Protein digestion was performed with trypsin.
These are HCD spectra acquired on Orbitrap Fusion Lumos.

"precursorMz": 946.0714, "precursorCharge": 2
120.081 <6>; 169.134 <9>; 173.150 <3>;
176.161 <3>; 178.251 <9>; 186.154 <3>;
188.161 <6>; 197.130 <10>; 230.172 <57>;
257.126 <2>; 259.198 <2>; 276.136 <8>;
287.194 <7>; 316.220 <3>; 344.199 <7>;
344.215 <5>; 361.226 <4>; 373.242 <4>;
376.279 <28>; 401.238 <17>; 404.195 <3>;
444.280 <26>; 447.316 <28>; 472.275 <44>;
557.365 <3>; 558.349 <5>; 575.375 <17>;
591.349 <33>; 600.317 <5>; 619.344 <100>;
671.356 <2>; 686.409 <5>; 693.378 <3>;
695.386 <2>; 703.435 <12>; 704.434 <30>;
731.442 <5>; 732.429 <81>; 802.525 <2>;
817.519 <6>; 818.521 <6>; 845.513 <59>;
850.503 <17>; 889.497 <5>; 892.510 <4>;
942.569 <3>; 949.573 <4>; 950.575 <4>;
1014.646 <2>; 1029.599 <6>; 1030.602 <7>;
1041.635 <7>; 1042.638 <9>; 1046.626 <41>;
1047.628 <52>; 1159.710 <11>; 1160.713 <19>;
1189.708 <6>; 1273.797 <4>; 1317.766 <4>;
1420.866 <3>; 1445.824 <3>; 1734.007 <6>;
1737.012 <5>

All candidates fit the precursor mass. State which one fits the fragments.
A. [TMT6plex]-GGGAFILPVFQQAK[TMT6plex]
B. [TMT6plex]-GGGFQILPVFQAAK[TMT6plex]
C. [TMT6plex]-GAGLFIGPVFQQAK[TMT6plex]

Option A. Matched b and y ions per candidate: 17 for A, 5 for B and 11 for C.

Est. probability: 99%
Ions assigned: imm. F at 120.081, internal PV-CO at 169.134, internal PV at 197.130, cleaved tag at 230.172, internal QQ at 257.126, a1 at 259.198, internal FQ at 276.136, b1 at 287.194, a2 at 316.220, internal PVF at 344.199, b2 at 344.215, a3 at 373.242, y1 at 376.279, b3 at 401.238, internal FQQ at 404.195, a4 at 444.280, y2 at 447.316, b4 at 472.275, y3-H2O at 557.365, y3-NH3 at 558.349, y3 at 575.375, a5 at 591.349, internal PVFQQ at 600.317, b5 at 619.344, internal PVFQQA at 671.356, y4-NH3 at 686.409, y4 at 703.435, a6 at 704.434, b6 at 732.429, a7 at 817.519, a7 isotope at 818.521, b7 at 845.513, y5 at 850.503, b8 at 942.569, y6 at 949.573, y6 isotope at 950.575, y7-NH3 at 1029.599, y7-NH3 isotope at 1030.602, b9 at 1041.635, y7 at 1046.626, y7 isotope at 1047.628, y8 at 1159.710